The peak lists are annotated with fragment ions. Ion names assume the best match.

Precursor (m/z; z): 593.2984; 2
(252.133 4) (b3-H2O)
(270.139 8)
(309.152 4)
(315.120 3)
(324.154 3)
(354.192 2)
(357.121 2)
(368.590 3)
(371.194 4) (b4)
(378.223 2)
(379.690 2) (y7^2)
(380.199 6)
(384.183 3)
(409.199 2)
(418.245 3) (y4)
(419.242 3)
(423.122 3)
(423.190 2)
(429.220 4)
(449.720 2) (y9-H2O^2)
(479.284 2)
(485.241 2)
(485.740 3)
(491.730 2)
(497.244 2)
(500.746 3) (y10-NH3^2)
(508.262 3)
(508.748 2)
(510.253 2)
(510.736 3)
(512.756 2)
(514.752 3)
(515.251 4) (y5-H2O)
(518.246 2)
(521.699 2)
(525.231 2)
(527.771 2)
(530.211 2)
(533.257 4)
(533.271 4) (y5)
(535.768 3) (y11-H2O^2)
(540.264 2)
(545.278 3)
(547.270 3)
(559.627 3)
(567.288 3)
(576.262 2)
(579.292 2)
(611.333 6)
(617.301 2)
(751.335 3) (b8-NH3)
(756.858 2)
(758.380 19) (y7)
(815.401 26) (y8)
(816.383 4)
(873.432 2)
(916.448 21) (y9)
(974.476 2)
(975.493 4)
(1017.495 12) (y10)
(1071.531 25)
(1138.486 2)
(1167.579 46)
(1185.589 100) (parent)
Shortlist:
  PATTGPQDVSGR (very high)
Calculated mass: 1184.5786 Da | Precursor mass error: +3.1 ppm | Bonds covered: 6 of 11 | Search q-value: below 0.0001 | From protein: Isoprenyl transferase (uppS, Q9A707) | Organism: Caulobacter vibrioides | Neutral mass: 1184.582 Da | Stretches of unproven order: P1-A2, P6-Q7, V9-R12

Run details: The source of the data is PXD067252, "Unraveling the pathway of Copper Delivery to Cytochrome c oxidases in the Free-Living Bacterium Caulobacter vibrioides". The sample was sourced from Caulobacter vibrioides NA1000. The sample: strain: NA1000; material: whole cells. Protease: trypsin. Measured on timsTOF Pro.